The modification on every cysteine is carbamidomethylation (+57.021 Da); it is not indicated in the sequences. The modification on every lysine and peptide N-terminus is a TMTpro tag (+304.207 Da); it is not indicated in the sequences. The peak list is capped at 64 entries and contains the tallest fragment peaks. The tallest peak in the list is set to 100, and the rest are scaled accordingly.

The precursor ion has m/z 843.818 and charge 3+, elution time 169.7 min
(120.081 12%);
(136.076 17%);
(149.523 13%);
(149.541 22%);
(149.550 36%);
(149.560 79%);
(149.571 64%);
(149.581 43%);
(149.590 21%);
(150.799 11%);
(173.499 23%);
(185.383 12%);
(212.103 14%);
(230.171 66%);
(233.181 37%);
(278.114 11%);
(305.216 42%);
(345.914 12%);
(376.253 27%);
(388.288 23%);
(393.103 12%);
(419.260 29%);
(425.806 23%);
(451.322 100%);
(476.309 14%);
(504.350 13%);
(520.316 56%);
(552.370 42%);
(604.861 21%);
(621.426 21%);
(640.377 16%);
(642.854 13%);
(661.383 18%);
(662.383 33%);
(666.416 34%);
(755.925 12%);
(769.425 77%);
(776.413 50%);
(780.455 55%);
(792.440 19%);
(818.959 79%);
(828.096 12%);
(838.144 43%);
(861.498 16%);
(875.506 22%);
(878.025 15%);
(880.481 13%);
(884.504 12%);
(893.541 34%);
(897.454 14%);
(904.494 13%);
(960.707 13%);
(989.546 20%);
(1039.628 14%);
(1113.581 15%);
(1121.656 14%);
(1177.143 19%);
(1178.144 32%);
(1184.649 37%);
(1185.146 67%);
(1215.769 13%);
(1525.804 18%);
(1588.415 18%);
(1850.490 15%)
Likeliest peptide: NIEDKAEEVINNTK (confident)
Modified residues: only the fixed ones; Calculated mass: 2528.4268 Da; Explained intensity: 39%; Protein: Structural maintenance of chromosomes protein 4 (Smc4, Q8CG47); Location: 962-975; Organism: Mus musculus; Neutral mass: 2528.432 Da
Fragment annotation: intact tag = 305.216; b1 = 419.260; y1 = 451.322; a2 = 504.350; y2 = 552.370; b5++ = 604.861; b6++ = 640.377; b3 = 661.383; y3 = 666.416; b8++ = 769.425; b4 = 776.413; y4 = 780.455; b9++ = 818.959; p-NH3+++ = 838.144; b10++ = 875.506; y5 = 893.541; b12++ = 989.546; y7 = 1121.656

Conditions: The sample under study is from Mus musculus. The enzyme used for digestion was trypsin. Fragmentation: HCD; instrument: Orbitrap Fusion.